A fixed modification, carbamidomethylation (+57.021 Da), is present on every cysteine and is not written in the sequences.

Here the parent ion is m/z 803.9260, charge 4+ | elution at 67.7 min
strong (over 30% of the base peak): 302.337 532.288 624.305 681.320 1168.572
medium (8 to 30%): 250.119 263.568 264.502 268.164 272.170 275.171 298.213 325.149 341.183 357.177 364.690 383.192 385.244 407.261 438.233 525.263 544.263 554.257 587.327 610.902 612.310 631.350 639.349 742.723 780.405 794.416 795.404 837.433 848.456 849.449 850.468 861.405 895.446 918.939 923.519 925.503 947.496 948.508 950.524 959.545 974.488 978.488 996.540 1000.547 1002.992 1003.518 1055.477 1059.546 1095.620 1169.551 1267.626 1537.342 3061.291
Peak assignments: 275.171: y3, 438.233: y4, 624.305: y6, 681.320: y7, 794.416: y8, 895.446: y9, 1055.477: y10, 1168.572: y11, 1267.626: y12, 861.405: y16^2+, 612.310: y17^3+, 974.488: y18^2+, 1002.992: y19^2+, 1059.546: y20^2+, 298.213: b3, 385.244: b4, 925.503: b10, 996.540: b11, 1095.620: b12, 268.164: internal PAV, 357.177: internal AVDA, 383.192: internal PAVD, 525.263: internal PAVDAA
Best candidate: ALLSSPAVDAAVIGLISETHVICTLGGEYGAK (prob. 99%)
Modified residues: only the fixed ones
Calculated monoisotopic mass: 3211.6799 Da
Cleavages seen: 18 of 31
Source protein: ATP-dependent carboxylate-amine ligase/ ATP-grasp domain protein (QR46_2920, A0A132NSM3)
Position in protein: 817-848
Species: Giardia duodenalis
Residues the ladder does not order: A1-L3, S5-A10, S17-H20, G27-E28, G30-K32

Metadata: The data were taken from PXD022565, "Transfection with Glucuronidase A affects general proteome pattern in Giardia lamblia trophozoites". The sample analysed here came from Giardia duodenalis assemblage B. Recorded for this sample: strain: WBC6; material: trophozoites; genotype: wild type (untransfected); medium: modified TYI-S-33. For digestion, trypsin was used. Acquisition: HCD on Q Exactive HF.